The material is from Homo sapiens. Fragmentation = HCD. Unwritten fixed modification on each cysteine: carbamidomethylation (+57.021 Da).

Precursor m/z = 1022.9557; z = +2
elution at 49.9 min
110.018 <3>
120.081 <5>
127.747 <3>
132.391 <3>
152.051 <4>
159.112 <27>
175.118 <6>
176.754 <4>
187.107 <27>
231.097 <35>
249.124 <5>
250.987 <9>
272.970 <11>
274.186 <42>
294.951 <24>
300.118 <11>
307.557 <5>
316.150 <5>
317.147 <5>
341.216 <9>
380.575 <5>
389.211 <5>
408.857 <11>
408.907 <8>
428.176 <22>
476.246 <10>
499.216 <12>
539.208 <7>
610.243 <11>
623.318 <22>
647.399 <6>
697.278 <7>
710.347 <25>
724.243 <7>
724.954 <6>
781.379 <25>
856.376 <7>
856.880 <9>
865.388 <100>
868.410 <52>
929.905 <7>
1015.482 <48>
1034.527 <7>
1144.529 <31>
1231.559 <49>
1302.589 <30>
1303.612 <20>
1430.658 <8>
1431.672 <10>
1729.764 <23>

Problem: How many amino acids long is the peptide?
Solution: The peptide is 19 residues long.

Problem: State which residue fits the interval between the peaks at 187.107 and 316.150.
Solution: The match is glutamate (E): gap 129.043, residue mass 129.043.

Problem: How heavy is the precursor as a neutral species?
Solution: M = (m/z − 1.00728) × 2 = 2043.897 Da.

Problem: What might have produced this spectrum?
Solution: SVEPSDQASEFSASFSDVR
Est. probability: 99%
Alternative assignments: none

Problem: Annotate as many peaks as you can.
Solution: Imm-F (120.081) | a2 (159.112) | y1 (175.118) | b2 (187.107) | y2 (274.186) | PSD internal (300.118) | b3 (316.150) | y3 (389.211) | PSDQ internal (428.176) | y4 (476.246) | PSDQA internal (499.216) | y5 (623.318) | y6 (710.347) | y7 (781.379) | y16-H2O 2+ (856.376) | y16-NH3 2+ (856.880) | y16 2+ (865.388) | y8 (868.410) | y17 2+ (929.905) | y9 (1015.482) | y10 (1144.529) | y11 (1231.559) | y12 (1302.589) | y13 (1430.658) | y13 13C (1431.672) | y16 (1729.764)

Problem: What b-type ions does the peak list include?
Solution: b2 and b3.

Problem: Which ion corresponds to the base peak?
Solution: Ion: y16 2+. m/z: 865.388. Corresponds to the last 16 residues (PSDQASEFSASFSDVR), charge 2+.